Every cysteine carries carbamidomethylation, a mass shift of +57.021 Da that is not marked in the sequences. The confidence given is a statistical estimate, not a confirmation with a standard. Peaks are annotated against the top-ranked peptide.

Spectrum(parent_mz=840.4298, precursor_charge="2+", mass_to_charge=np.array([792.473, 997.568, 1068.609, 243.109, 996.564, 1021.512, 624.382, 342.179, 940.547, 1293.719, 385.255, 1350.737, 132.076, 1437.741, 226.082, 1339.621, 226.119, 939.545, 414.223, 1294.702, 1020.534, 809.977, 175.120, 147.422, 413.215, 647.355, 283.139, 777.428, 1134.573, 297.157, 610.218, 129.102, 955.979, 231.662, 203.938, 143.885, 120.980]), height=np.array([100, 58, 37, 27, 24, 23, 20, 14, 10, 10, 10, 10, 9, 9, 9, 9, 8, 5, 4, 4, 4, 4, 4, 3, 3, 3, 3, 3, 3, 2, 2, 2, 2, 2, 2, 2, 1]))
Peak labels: {"175.120": "y1", "385.255": "y3", "624.382": "y6", "792.473": "y8", "939.545": "y9", "996.564": "y10", "226.082": "b2-H2O", "283.139": "internal GPQ", "297.157": "internal PQA"}
Proposed peptide: NESGPQAGFPAPAAPLR (highly likely, 90%)
Elemental formula: C74H114N22O23
Theoretical neutral mass: 1678.8427 Da
Order not shown by the fragments: N1-A7, P10-A11, P12-A14, P15-L16

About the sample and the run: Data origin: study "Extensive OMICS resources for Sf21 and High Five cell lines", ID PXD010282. Species listed for the study: Spodoptera frugiperda and Trichoplusia ni. Sample details: strain: High Five; material: cells; extract: tryptic peptides, high pH reversed-phase prefractionated; method: MaxQuant Andromeda peak list, HCD FTMS. Digestion protease: trypsin. The software merged each recognised isotope cluster into one peak at charge 1.